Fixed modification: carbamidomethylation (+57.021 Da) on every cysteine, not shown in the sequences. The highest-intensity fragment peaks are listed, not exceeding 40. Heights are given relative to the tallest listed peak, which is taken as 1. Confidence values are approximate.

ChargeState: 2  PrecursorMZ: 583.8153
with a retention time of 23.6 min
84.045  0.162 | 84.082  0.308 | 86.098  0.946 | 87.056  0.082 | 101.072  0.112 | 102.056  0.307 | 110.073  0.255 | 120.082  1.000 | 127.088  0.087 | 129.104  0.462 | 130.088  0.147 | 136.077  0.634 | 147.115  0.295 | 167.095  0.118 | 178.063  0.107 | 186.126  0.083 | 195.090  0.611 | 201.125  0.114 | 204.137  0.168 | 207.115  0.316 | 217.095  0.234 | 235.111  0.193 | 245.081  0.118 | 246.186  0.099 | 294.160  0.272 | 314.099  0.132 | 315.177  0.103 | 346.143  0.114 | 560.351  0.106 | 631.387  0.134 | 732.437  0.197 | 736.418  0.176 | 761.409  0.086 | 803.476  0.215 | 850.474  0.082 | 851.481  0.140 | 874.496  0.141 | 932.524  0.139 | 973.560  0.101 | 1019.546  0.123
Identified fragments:
147.115  y1
246.186  y2
560.351  y5
631.387  y6
732.437  y7
803.476  y8
932.524  y9
1019.546  y10
235.111  b2
129.104  y1-H2O
130.088  y1-NH3
346.143  b3-H2O
207.115  a2
84.045  immonium E-H2O
84.082  immonium K-NH3
86.098  immonium L/I
87.056  immonium N
102.056  immonium E
120.082  immonium F
Putative peptide: FSEATASNLVK, probability 99%
Molecular formula: C51H83N13O18
Cleavages seen: 8 of 10
From protein: Gamma-adducin (ADD3, Q9UEY8)
Measured neutral mass: 1165.616 Da
Specificity: one end was not made by the enzyme

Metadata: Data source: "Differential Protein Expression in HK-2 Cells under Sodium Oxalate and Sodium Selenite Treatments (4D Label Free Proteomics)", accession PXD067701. The biological source of the sample is Homo sapiens. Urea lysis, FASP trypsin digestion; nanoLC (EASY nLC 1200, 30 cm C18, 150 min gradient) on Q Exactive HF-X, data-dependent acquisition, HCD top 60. Sample details: strain: HK-2; material: cells. Protein cleavage by trypsin. Fragmentation method: HCD.